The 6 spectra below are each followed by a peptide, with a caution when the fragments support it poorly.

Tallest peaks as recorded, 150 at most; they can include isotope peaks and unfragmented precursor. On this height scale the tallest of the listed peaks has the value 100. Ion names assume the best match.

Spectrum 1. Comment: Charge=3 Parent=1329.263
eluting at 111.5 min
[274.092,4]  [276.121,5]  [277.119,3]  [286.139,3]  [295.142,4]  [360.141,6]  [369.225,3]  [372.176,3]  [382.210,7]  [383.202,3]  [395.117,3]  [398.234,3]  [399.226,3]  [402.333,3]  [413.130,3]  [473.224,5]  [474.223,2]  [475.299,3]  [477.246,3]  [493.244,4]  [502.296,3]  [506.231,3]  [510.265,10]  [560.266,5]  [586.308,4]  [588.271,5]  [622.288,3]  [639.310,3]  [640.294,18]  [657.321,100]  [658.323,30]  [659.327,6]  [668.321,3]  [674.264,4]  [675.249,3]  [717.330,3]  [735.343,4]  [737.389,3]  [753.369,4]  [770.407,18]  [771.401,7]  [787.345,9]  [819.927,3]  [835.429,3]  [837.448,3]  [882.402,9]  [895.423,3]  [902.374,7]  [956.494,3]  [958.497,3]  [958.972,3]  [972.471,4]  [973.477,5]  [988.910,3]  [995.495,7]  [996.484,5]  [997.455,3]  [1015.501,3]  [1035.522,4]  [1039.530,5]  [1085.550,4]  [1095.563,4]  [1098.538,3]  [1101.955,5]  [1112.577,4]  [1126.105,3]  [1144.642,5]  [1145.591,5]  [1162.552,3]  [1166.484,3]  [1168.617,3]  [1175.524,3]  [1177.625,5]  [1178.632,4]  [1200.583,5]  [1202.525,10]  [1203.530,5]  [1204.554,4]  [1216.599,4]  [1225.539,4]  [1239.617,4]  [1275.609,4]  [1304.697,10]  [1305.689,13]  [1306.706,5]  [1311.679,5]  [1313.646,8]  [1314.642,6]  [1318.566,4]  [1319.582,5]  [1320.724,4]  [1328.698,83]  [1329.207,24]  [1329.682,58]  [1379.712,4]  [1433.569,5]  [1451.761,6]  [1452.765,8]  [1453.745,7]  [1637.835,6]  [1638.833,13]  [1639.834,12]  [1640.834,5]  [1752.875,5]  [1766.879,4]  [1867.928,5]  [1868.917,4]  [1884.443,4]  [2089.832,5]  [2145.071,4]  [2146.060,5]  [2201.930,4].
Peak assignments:
y2 +QE 276.121
y5 +LGN 560.266
y6 +P 657.321
y7 +I 770.407
b7 674.264
b8 +L 787.345
b9 +D 902.374
b12 +SNV 1202.525
y6-18 639.310
y6-17 640.294
y7-17 753.369
y9-17 995.495
b19-17 2089.832
b20-18 2201.930
internal EET 360.141
internal EEI 372.176
internal PLGN 382.210
internal EETI 473.224
internal PLGNQ 510.265
internal EETI+i 474.223
y6+i 658.323
y6+2i 659.327
b12+i 1203.530
Shortlist: {"GGVDTDELDSNVDDWEEETIEFFVTEEIIPLGNQE with an M+2 precursor": "40%", "GGVDTDELDSN(+0.98)VDDWEEETIEFFVTEEIIPLGNQE with an M+1 precursor": "20%", "anything else": "40%"}

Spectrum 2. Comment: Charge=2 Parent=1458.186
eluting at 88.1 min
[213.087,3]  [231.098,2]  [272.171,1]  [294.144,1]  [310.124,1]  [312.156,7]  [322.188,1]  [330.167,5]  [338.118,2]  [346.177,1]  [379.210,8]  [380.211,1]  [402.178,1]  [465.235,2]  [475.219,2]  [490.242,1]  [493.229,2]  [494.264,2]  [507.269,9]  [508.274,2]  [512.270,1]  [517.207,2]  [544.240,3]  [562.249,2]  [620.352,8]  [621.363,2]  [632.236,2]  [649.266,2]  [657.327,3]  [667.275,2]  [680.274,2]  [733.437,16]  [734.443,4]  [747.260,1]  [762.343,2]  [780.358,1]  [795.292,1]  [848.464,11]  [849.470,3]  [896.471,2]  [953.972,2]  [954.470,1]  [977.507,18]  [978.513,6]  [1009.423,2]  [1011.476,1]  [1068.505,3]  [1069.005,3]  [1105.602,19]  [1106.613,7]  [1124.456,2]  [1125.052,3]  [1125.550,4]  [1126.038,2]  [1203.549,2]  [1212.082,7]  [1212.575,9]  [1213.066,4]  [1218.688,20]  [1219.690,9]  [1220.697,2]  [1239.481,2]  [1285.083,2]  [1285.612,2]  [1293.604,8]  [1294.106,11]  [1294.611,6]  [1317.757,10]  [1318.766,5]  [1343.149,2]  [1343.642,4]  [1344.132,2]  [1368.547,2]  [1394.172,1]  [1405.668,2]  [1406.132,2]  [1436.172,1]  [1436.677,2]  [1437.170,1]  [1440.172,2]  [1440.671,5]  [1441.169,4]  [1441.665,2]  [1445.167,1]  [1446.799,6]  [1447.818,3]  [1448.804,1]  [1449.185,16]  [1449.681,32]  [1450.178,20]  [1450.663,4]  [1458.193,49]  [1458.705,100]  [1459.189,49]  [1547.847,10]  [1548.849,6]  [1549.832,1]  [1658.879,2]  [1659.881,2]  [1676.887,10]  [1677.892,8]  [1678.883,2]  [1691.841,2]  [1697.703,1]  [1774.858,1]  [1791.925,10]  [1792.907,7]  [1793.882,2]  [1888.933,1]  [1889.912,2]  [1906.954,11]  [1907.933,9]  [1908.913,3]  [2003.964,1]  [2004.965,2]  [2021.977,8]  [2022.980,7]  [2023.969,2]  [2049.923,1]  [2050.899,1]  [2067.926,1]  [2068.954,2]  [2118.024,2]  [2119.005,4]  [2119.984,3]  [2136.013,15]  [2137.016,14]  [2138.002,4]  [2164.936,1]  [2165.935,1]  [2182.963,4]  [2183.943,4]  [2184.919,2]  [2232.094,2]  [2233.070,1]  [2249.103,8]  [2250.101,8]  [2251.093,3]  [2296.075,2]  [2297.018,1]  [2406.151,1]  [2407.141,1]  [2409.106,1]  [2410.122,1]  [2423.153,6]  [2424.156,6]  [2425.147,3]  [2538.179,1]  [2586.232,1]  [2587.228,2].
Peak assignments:
y2 +FR 322.188
y3 +G 379.210
y4 +Q 507.269
y5 +I 620.352
y6 +I 733.437
y7 +D 848.464
y8 +E 977.507
y9 +K 1105.602
y10 +L 1218.688
y11 +V 1317.757
y12 +E 1446.799
y13 +T 1547.847
y14 +E 1676.887
y15 +D 1791.925
y15^2 896.471
y16 +D 1906.954
y16^2 953.972
y17 +D 2021.977
y17^2 1011.476
y18 +N 2136.013
y18^2 1068.505
y19 +L 2249.103
y19^2 1125.052
y20 +C(+71.04) 2423.153
y20^2 1212.082
y21 +Y 2586.232
y21^2 1293.604
y22^2 +V 1343.149
b2 +ET 231.098
b3 +V 330.167
b4 +Y 493.229
b5 +C(+71.04) 667.275
b6 +L 780.358
b8 +ND 1009.423
b9 +D 1124.456
b10 +D 1239.481
b11 +E 1368.547
b14 +TEV 1697.703
b17 +LKE 2067.926
b18 +D 2182.963
b20 +II 2409.106
y4-17 490.242
y14-18 1658.879
y15-17 1774.858
y16-18 1888.933
y16-17 1889.912
y17-18 2003.964
y18-18 2118.024
y18-17 2119.005
y19-17 2232.094
y20-17 2406.151
y20-17^2 1203.549
y21-17^2 1285.083
b2-18 213.087
b3-18 312.156
b4-18 475.219
b5-18 649.266
b6-18 762.343
b17-18 2049.923
b17-17 2050.899
b18-18 2164.936
a4 465.235
p-18^2 1449.185
p-17^2 1449.681
p^2 1458.193
internal YC(+71.04)-28 310.124
internal YC(+71.04) 338.118
internal C(+71.04)LN 402.178
internal C(+71.04)LND 517.207
y3+i 380.211
y4+i 508.274
y6+i 734.443
y7+i 849.470
y16^2+i 954.470
y8+i 978.513
y18^2+i 1069.005
y9+i 1106.613
y19^2+i 1125.550
y20^2+i 1212.575
y20^2+2i 1213.066
y10+i 1219.690
y10+2i 1220.697
y21^2+i 1294.106
y21^2+2i 1294.611
y11+i 1318.766
y22^2+i 1343.642
y22^2+2i 1344.132
p-17^2+i 1450.178
p^2+i 1458.705
y13+i 1548.849
y14-18+i 1659.881
y14+i 1677.892
y14+2i 1678.883
y17-18+i 2004.965
y17+i 2022.980
y17+2i 2023.969
y18+i 2137.016
y18+2i 2138.002
b18-18+i 2165.935
y19+i 2250.101
y19+2i 2251.093
y20-17+i 2407.141
b20+i 2410.122
y20+i 2424.156
y20+2i 2425.147
y21+i 2587.228
Shortlist: {"ETVYC(+71.04)LNDDDETEVLKEDIIQGFR": "90%"}

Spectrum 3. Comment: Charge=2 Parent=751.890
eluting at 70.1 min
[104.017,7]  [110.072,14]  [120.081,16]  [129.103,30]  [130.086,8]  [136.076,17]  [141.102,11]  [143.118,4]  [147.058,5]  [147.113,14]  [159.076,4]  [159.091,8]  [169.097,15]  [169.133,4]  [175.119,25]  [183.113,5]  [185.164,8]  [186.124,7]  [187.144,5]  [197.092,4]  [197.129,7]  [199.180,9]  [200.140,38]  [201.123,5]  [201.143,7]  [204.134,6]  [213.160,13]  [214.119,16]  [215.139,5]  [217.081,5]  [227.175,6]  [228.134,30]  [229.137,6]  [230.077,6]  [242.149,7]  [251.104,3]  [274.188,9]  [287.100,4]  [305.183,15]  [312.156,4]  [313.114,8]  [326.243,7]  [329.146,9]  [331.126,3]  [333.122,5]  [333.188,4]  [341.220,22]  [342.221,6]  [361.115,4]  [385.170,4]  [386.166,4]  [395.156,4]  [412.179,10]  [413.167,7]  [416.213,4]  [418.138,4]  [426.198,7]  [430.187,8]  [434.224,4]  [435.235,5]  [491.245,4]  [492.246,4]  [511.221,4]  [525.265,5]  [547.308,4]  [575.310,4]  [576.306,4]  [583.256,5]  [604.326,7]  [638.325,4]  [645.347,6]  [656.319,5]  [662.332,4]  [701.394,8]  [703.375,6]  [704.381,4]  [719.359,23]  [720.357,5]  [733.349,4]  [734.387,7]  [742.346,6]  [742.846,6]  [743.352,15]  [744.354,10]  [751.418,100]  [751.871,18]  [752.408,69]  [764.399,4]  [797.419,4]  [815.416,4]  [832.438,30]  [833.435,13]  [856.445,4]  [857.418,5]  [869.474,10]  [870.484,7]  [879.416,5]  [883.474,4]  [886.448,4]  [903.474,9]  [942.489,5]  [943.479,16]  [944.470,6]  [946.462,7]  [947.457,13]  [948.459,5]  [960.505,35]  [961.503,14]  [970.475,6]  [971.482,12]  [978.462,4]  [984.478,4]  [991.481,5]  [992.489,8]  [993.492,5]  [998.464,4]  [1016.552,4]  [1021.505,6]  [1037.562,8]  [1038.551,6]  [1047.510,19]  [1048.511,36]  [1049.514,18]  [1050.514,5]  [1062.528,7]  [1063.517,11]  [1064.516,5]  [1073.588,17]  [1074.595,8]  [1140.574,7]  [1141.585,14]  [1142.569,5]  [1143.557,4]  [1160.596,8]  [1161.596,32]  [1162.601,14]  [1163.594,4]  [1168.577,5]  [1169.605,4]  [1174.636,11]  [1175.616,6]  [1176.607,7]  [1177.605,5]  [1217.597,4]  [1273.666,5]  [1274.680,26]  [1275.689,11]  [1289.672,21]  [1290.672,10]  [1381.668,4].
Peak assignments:
y1 +K 147.113
y2 +G 204.134
y3 +T 305.183
y4 +E(+57.02) 491.245
y5 +L 604.326
y6 +D 719.359
y7 +I 832.438
y8 +Q 960.505
y9 +I 1073.588
y10 +T 1174.636
y11 +D 1289.672
b2 +VN 214.119
b3 +D 329.146
b4 +T 430.187
y1-18 129.103
y1-17 130.086
y7-17 815.416
y8-18 942.489
y8-17 943.479
b2-17 197.092
b4-18 412.179
b4-17 413.167
b5-18 525.265
a2 186.124
internal NDT-18 313.114
internal NDT 331.126
y6+i 720.357
y7+i 833.435
y8+i 961.503
y9+i 1074.595
y11+i 1290.672
Shortlist: {"VNDTIQIDLE(+57.02)TGK": "70%", "anything else": "30%"}

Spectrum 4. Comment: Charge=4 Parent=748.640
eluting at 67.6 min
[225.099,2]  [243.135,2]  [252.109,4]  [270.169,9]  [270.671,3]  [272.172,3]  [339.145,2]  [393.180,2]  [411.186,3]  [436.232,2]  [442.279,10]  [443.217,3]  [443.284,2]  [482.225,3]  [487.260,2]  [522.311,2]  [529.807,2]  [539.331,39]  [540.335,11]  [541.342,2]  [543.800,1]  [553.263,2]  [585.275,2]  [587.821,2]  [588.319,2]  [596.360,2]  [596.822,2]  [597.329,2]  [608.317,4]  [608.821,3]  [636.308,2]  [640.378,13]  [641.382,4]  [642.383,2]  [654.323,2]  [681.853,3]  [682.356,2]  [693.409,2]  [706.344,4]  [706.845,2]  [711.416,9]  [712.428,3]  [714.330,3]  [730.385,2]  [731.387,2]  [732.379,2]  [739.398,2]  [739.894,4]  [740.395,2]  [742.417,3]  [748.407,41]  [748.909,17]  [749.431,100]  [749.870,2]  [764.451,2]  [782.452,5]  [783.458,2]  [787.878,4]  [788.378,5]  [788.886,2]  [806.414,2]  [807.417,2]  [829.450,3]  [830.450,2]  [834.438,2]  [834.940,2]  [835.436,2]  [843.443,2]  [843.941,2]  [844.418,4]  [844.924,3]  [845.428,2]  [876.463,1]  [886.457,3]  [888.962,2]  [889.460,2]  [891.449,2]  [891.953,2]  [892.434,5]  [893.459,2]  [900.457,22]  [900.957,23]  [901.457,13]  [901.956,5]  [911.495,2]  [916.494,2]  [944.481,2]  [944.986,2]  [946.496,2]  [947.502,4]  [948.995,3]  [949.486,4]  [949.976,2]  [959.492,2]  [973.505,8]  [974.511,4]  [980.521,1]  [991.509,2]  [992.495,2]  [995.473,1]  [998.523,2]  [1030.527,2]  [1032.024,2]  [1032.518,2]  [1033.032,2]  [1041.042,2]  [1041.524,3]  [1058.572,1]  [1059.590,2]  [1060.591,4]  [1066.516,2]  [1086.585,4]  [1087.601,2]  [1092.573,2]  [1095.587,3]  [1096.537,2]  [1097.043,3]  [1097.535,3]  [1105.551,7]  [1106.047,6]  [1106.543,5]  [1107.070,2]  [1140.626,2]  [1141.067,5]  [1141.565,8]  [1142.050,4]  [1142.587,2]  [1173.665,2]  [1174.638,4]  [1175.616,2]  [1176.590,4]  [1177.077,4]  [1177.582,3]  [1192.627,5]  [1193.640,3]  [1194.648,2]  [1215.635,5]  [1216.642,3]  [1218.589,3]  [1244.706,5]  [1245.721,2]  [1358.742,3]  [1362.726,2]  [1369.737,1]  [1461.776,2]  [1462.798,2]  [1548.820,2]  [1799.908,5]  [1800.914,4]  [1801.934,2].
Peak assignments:
y4 442.279
y5 +P 539.331
y5^2 270.169
y6 +T 640.378
y7 +A 711.416
y8 +A 782.452
y9 +E 911.495
y10 +S 998.523
y11 +P 1095.587
y12 +P 1192.627
y12^2 596.822
y17^2 888.962
b8 742.417
b9 +S 829.450
b10 +S 916.494
b11 +G 973.505
b11^2 487.260
b12 +L 1086.585
b12^2 543.800
b13 +E 1215.635
b13^2 608.317
b14 +F 1362.726
b14^2 681.853
b15 +V 1461.776
b15^2 731.387
b16 +S 1548.820
b17^2 +H 843.443
b18 +N 1799.908
b18^2 900.457
b19^2 +P 948.995
b21^2 +PS 1041.042
b22^2 +E 1105.551
b23^2 +A 1141.067
b24^2 +A 1176.590
y5-17 522.311
y7-18 693.409
y8-18 764.451
y10-18 980.521
y12-18 1174.638
y12-17 1175.616
y12-18^2 587.821
y16-18^2 806.414
y18-18^2 944.481
b17-18^2 834.438
b18-18^2 891.449
b21-18^2 1032.024
b21-17^2 1032.518
b22-18^2 1096.537
b25-17^2 1218.589
internal SH 225.099
internal LE 243.135
internal HN 252.109
internal SHN 339.145
internal PPSE 411.186
internal PPSEA 482.225
internal PPSEAA 553.263
y5^2+i 270.671
y4+i 443.284
y5+i 540.335
y5+2i 541.342
y12-18^2+i 588.319
y12^2+i 597.329
b13^2+i 608.821
y6+i 641.382
y6+2i 642.383
b14^2+i 682.356
y8+i 783.458
b9+i 830.450
b17-18^2+i 834.940
b17-18^2+2i 835.436
b17^2+i 843.941
y17^2+i 889.460
b18-18^2+i 891.953
b18^2+i 900.957
b18^2+2i 901.457
b18^2+3i 901.956
y18-18^2+i 944.986
b11+i 974.511
b22-18^2+i 1097.043
b22^2+i 1106.047
b22^2+2i 1106.543
b23^2+i 1141.565
y12+i 1193.640
y12+2i 1194.648
b13+i 1216.642
b18+i 1800.914
Shortlist: {"VSAGR(+14.02)GSISSGLEFVSHNPPSEAATPPVAR": "80%", "anything else": "20%"}

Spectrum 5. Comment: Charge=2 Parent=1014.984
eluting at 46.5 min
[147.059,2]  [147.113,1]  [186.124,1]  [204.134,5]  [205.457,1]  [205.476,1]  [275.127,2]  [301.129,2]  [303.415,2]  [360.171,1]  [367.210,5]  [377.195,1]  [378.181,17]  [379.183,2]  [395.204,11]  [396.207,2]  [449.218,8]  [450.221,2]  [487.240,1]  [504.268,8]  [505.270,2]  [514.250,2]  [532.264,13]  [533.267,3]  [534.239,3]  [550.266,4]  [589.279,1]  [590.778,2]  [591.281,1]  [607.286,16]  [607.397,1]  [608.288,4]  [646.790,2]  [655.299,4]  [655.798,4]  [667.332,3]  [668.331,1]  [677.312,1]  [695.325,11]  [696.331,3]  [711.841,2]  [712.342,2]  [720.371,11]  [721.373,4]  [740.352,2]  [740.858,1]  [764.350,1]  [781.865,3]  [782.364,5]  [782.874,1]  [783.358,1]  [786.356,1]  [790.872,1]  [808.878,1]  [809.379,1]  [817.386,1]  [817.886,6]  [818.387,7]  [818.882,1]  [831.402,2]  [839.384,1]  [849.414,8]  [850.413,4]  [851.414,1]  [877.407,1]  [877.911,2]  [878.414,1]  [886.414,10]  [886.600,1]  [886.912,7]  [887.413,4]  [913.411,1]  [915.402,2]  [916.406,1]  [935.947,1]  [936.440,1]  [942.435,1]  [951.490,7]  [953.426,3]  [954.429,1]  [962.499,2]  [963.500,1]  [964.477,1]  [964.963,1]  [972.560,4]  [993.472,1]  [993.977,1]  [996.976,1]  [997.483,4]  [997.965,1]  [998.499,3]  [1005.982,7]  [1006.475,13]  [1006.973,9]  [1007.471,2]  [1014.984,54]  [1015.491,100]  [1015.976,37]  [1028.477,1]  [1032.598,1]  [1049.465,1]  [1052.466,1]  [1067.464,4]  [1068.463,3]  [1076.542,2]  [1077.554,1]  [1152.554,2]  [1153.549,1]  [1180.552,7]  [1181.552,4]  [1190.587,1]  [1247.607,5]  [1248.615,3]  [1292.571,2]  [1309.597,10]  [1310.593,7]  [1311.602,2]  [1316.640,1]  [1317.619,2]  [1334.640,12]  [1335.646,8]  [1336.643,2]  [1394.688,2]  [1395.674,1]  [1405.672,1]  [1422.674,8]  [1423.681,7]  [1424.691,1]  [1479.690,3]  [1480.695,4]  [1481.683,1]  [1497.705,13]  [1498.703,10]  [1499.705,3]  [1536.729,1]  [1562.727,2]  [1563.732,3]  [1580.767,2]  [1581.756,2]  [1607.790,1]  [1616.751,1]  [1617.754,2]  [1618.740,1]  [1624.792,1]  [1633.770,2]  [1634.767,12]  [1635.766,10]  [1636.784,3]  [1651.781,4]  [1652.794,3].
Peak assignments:
y1 +K 147.113
y2 +G 204.134
y3 +C(+71.04) 378.181
y4 +A 449.218
y5 +T 550.266
y6 +G 607.286
y7 +L 720.371
y8 +E 849.414
y9 +I 962.499
y10 +N 1076.542
y11 +N 1190.587
y12 +G 1247.607
y13 +S 1334.640
y14 +Y 1497.705
y15 +H 1634.767
y15^2 817.886
y16^2 +H 886.414
y17^2 +V 935.947
b4 395.204
b5 +H 532.264
b6 +Y 695.325
b7 +S 782.364
b8 +G 839.384
b9 +N 953.426
b10 +N 1067.464
b10^2 534.239
b11 +I 1180.552
b11^2 590.778
b12 +E 1309.597
b12^2 655.299
b13 +L 1422.674
b13^2 711.841
b14 +G 1479.690
b14^2 740.352
b15 +T 1580.767
b15^2 790.872
b16 +A 1651.781
b17^2 +C(+71.04) 913.411
y2-18 186.124
y3-18 360.171
y6-18 589.279
y8-18 831.402
y13-18 1316.640
y13-17 1317.619
y14-17 1480.695
y15-18 1616.751
y15-17 1617.754
y15-18^2 808.878
y16-18^2 877.407
b4-18 377.195
b5-18 514.250
b6-18 677.312
b7-18 764.350
b10-18 1049.465
b12-17 1292.571
b12-17^2 646.790
b15-18 1562.727
b15-17 1563.732
b15-18^2 781.865
b16-18 1633.770
b16-18^2 817.386
a4 367.210
a5 504.268
a6 667.332
a11 1152.554
a13 1394.688
p-18^2 1005.982
p-17^2 1006.475
p^2 1014.984
internal HH 275.127
internal HY 301.129
y3+i 379.183
b4+i 396.207
y4+i 450.221
a5+i 505.270
b5+i 533.267
b11^2+i 591.281
y6+i 608.288
b12^2+i 655.798
a6+i 668.331
b6+i 696.331
b13^2+i 712.342
y7+i 721.373
b14^2+i 740.858
y15-18^2+i 809.379
y15^2+i 818.387
y15^2+2i 818.882
y8+i 850.413
y8+2i 851.414
y16-18^2+i 877.911
y16-18^2+2i 878.414
y16^2+i 886.912
y16^2+2i 887.413
y17^2+i 936.440
b9+i 954.429
y9+i 963.500
p-17^2+i 1006.973
p-17^2+2i 1007.471
p^2+i 1015.491
b10+i 1068.463
y10+i 1077.554
a11+i 1153.549
b11+i 1181.552
y12+i 1248.615
b12+i 1310.593
b12+2i 1311.602
y13+i 1335.646
y13+2i 1336.643
b13+i 1423.681
b13+2i 1424.691
y14+i 1498.703
y14+2i 1499.705
y15+i 1635.766
b16+i 1652.794
Shortlist: {"TGVHHYSGNNIELGTAC(+71.04)GK": "90%"}

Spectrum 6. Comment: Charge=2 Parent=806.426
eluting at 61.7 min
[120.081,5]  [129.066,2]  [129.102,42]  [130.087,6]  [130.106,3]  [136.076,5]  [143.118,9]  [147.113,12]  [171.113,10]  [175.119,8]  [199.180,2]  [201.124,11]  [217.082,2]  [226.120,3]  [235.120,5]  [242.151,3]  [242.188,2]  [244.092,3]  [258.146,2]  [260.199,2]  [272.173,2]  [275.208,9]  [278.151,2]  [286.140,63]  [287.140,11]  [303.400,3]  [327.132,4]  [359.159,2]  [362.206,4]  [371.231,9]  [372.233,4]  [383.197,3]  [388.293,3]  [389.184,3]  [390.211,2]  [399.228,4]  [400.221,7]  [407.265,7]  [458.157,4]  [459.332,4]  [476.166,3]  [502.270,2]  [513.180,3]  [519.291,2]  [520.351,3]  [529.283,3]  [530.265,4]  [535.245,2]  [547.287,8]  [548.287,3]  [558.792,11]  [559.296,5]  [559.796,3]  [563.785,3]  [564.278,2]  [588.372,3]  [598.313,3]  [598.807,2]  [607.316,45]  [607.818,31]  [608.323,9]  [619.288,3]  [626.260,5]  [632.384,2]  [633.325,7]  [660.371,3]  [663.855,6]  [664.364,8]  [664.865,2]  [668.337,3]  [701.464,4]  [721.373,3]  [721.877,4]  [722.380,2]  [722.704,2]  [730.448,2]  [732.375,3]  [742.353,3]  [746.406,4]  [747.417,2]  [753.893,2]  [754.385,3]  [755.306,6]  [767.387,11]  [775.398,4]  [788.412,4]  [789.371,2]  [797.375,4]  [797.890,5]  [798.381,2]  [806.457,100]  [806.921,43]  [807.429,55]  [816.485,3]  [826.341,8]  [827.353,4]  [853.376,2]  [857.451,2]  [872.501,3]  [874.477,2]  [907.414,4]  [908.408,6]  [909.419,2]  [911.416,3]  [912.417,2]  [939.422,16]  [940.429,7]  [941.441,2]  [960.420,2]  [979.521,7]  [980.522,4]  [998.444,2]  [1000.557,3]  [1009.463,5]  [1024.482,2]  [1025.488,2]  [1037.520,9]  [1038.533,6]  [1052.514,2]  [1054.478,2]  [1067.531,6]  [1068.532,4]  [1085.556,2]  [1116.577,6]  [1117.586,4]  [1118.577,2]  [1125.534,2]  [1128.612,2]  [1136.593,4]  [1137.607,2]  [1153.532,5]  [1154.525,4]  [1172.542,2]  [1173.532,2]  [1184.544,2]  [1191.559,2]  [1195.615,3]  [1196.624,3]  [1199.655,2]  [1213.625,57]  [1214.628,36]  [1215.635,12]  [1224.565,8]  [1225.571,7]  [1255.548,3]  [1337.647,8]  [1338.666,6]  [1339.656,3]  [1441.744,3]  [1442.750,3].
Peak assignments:
y1 +K 147.113
y2 +K 275.208
y3 +L 388.293
y4 +A 459.332
y5 +E 588.372
y6 +I 701.464
y7 +D 816.485
y8 +M(+31.99) 979.521
y9 +H 1116.577
y9^2 558.792
y10 +P 1213.625
y10^2 607.316
y11^2 +I 663.855
y12 +D 1441.744
y12^2 721.373
b2 +AV 171.113
b3 +D 286.140
b4 +I 399.228
b9 1024.482
b10 +E 1153.532
b11 +A 1224.565
b12 +L 1337.647
y1-18 129.102
y1-17 130.087
y10-18 1195.615
y10-18^2 598.313
a2 143.118
a3 258.146
a4 371.231
a10 1125.534
internal PH 235.120
internal LK 242.188
internal PHM(+31.99)D 513.180
internal PHM(+31.99)DI 626.260
internal PHM(+31.99)DIE 755.306
y1-18+i 130.106
a4+i 372.233
y9^2+i 559.296
y9^2+2i 559.796
y10^2+i 607.818
y10^2+2i 608.323
y12^2+i 721.877
y12^2+2i 722.380
y8+i 980.522
b9+i 1025.488
y9+i 1117.586
y10-18+i 1196.624
y10+i 1214.628
y10+2i 1215.635
b11+i 1225.571
y12+i 1442.750
Shortlist: {"AVDIPHM(+31.99)DIEALKK": "90%"}

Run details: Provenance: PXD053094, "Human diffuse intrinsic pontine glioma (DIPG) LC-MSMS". organism=Homo sapiens. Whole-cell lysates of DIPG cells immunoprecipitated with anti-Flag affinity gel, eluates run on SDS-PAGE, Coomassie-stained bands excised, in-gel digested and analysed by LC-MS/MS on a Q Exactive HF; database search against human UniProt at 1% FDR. Sample conditions: material: anti-Flag immunoprecipitate from whole-cell lysate; extract: Flag affinity pull-down, SDS-PAGE gel bands. Cleavage enzyme: trypsin. The mass spectrometer used was Q Exactive HF, with HCD as the fragmentation method.